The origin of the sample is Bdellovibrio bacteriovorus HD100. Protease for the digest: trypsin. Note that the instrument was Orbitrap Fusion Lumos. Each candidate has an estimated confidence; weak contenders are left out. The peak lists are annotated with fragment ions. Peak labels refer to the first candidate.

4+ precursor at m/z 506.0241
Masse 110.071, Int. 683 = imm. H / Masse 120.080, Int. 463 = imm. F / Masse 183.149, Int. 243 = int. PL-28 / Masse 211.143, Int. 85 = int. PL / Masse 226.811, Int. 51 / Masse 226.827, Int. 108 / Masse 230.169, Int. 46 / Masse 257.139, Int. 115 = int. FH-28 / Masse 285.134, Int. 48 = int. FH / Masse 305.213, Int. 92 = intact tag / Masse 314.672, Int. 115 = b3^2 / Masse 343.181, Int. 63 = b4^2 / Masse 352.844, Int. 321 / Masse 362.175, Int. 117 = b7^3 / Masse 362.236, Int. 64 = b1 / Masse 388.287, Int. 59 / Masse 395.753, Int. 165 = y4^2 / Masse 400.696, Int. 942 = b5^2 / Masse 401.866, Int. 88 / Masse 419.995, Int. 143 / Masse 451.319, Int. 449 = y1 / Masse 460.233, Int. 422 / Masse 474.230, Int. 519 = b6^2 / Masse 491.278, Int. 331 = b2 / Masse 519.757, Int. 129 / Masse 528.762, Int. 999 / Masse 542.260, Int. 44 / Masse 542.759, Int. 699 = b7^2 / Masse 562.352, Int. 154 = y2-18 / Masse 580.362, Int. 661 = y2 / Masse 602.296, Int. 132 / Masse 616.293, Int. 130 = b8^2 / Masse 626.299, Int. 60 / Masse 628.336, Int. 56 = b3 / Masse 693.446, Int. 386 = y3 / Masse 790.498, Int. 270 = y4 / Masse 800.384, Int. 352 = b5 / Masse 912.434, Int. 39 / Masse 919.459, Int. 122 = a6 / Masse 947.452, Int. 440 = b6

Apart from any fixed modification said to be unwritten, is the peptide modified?
Yes. Modification(s): a TMTpro tag on the N-terminus and a TMTpro tag on K12.

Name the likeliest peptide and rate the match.
(tmtpro)-GEHGDFHFPLEK(tmtpro)
How sure: 0.99
Alternative assignments: n/a